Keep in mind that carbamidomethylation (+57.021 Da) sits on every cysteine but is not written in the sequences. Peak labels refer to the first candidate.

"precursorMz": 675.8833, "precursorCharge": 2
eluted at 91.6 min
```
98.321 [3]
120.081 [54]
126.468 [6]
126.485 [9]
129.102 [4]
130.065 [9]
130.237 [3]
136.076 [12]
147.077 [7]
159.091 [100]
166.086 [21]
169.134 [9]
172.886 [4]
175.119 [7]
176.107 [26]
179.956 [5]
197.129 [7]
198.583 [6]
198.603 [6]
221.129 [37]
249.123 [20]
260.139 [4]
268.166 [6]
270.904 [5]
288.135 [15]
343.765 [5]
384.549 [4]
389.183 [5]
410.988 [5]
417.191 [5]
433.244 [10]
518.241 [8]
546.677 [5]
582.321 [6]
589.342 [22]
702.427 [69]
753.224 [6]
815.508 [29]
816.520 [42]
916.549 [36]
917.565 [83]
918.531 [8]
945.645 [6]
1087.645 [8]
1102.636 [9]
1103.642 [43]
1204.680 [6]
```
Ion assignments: 166.086 = y1 +F, 433.244 = y4 +PVA, 589.342 = y5 +R, 702.427 = y6 +L, 815.508 = y7 +I, 916.549 = y8 +T, 1102.636 = y9 +W, 249.123 = b2 +FT, 417.191 = b3-H2O, 518.241 = b4-H2O, 221.129 = a2, 169.134 = int PV-CO, 197.129 = int PV, 260.139 = int TW-CO, 268.166 = int PVA, 288.135 = int TW, 389.183 = int TWT, 120.081 = F immonium, 159.091 = W immonium
ID: FTWTILRPVAF
How sure: 99%
Mods: none | Elemental formula: C68H99N15O14 | Calculated monoisotopic mass: 1349.7496 Da | Bonds covered: 7 of 10 | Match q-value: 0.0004 | Protein: NmrA-like domain-containing protein (SMACR_05656, A0A8S8ZG92) | Neutral mass: 1349.752 Da | Order not shown by the fragments: F1-T2, P8-A10

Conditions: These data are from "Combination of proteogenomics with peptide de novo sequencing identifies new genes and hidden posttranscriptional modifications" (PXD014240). Sample origin: Sordaria macrospora. Sample conditions: strain: R19027 (wild type); genotype: wild type; genome: PRJNA391581; material: mycelium; time: 7 days; medium: BMM liquid medium; method: trypsin digestion, pH 8. Cleavage enzyme: trypsin.